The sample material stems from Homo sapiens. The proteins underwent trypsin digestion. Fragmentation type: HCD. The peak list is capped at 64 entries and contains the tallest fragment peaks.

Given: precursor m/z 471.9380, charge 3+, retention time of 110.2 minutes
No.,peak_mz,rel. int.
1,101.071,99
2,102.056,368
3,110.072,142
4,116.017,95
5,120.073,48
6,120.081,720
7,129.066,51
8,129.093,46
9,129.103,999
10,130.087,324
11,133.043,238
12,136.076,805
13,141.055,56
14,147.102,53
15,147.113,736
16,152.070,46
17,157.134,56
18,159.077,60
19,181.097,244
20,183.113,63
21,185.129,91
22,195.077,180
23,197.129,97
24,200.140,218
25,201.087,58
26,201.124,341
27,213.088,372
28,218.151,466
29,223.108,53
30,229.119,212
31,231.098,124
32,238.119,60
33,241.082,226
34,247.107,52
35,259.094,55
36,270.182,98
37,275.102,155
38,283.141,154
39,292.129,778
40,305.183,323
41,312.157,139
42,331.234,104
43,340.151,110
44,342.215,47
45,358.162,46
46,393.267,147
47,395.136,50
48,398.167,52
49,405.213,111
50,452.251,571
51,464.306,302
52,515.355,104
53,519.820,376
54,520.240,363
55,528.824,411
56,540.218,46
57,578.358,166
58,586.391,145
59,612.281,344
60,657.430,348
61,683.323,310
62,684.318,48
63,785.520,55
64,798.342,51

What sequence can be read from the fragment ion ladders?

Charge 3+ and m/z 471.9380 put the neutral mass of the precursor at 1412.792 Da.

y series, reading in from the C-terminus, initial value water plus a proton (19.018):
y1 147.113: +128.095 = K
y2 218.151: +71.038 = A
y3 331.234: +113.083 = L/I
y5 515.355: +184.121 = perhaps A + L/I (order unknown)
y6 586.391: +71.036 = A
y7 657.430: +71.039 = A
y8 785.520: +128.090 = K
Gap from the last y ion to MH+: 628.28 = residues left unassigned

b-ion series, N-terminus onward, starting at 1.007 (a proton):
b2 259.094: +258.087 = a gap consistent with E + E
b3 358.162: +99.068 = V

Joining the ladders at b 358.162 and y 785.520: 271.12 = perhaps D + R (order unknown)

What the steps support is [258.087]V[271.12]KAA[184.121]LAK; they leave the rest open. Mass does not tell L from I, so L stands for either.

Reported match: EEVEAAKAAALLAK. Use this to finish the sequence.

The gap of 258.087 is EE, calculated 258.085.
The gap of 271.12 is EAA, calculated 271.117.
The gap of 184.121 is AL, calculated 184.121.
Peptide mass: 1412.787 Da (calculated).

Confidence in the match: very strong, 99%
Fragment matches: 102.056 (a1), 129.103 (y1-H2O), 130.087 (y1-NH3), 147.113 (y1), 200.140 (y2-H2O), 201.124 (y2-NH3), 218.151 (y2), 231.098 (a2), 241.082 (b2-H2O), 259.094 (b2), 331.234 (y3), 340.151 (b3-H2O), 342.215 (AAKA internal), 358.162 (b3), 393.267 (y8++), 464.306 (y10++), 515.355 (y5), 519.820 (y11-H2O++), 528.824 (y11++), 578.358 (y12++), 586.391 (y6), 657.430 (y7), 785.520 (y8)